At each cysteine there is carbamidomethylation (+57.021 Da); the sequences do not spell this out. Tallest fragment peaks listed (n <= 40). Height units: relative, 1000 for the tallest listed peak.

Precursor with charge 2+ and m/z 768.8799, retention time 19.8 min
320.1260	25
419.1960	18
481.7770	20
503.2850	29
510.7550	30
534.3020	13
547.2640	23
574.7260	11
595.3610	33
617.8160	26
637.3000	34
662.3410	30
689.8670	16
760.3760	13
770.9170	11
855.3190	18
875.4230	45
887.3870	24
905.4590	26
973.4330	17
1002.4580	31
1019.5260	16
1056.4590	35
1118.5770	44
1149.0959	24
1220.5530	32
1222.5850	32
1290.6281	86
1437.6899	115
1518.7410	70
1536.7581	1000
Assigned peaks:
662.3410,y6
905.4590,y8 +DK
1118.5770,y10 +VN
1290.6281,y12 +GD
1437.6899,y13 +F
419.1960,b4
1220.5530,b11
637.3000,y12-NH3++
760.3760,parent-NH3++
1536.7581,parent
320.1260,internal-FGD
Best hit: VFGDVNDKESEVAK
Est. probability: 0.90
Other possibilities: -
Theoretical neutral mass: 1535.7468 Da
Intensity explained: 73%
Neutral mass: 1535.745 Da

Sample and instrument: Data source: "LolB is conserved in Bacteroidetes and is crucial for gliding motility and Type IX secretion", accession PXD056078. Taxonomy: Flavobacterium johnsoniae. Peptides were produced with trypsin as the protease. Tandem mass spectra were obtained on timsTOF Pro.